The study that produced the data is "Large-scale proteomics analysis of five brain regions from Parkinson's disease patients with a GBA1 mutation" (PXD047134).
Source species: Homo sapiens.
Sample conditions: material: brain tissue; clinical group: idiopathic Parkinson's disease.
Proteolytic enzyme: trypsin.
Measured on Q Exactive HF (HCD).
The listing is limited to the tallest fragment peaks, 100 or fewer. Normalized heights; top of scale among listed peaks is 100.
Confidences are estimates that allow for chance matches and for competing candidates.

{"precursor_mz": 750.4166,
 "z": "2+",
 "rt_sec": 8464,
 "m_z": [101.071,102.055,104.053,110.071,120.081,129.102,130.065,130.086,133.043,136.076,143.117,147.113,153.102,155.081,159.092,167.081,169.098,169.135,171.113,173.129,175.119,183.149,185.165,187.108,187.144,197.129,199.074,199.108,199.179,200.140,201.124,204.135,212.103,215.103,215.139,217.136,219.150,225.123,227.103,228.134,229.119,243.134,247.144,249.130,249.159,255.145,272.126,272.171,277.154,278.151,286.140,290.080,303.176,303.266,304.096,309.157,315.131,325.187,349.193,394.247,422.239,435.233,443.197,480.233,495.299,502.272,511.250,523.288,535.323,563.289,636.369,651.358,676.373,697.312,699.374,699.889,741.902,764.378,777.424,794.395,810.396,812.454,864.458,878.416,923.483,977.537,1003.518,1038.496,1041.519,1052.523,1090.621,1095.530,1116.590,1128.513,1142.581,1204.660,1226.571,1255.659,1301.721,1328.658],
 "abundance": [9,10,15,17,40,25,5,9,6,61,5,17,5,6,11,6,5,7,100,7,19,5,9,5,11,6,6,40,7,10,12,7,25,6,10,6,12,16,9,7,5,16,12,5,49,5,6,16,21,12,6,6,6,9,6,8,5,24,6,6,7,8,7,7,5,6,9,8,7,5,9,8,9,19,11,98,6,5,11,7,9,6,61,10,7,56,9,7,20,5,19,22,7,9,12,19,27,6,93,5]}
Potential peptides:
1. TPPNLLSTLQYPR (prob. 99%)
Modifications: none
Intensity explained: 54%
Bonds covered: 12 of 12
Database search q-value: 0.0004
Organism: Homo sapiens
Measured neutral mass: 1498.819 Da
Residues whose order the peaks leave open: none
Interpreted peaks: 101.071 (immonium Q) | 136.076 (immonium Y) | 171.113 (a2) | 173.129 (int(LS-CO)) | 175.119 (y1) | 187.144 (int(TL-CO)) | 197.129 (int(TL-H2O)) | 199.108 (b2) | 200.140 (int(NL-CO)) | 201.124 (int(LS)) | 212.103 (int(PN)) | 215.139 (int(TL)) | 228.134 (int(NL)) | 255.145 (y2-NH3) | 272.171 (y2) | 278.151 (b3-H2O) | 309.157 (int(PPN)) | 325.187 (int(PNL)) | 422.239 (int(PPNL)) | 435.233 (y3) | 523.288 (b5) | 535.323 (int(PPNLL)) | 563.289 (y4) | 636.369 (b6) | 651.358 (y11++) | 676.373 (y5) | 699.889 (y12++) | 741.902 (prec-NH3++) | 777.424 (y6) | 864.458 (y7) | 977.537 (y8) | 1090.621 (y9) | 1204.660 (y10) | 1301.721 (y11)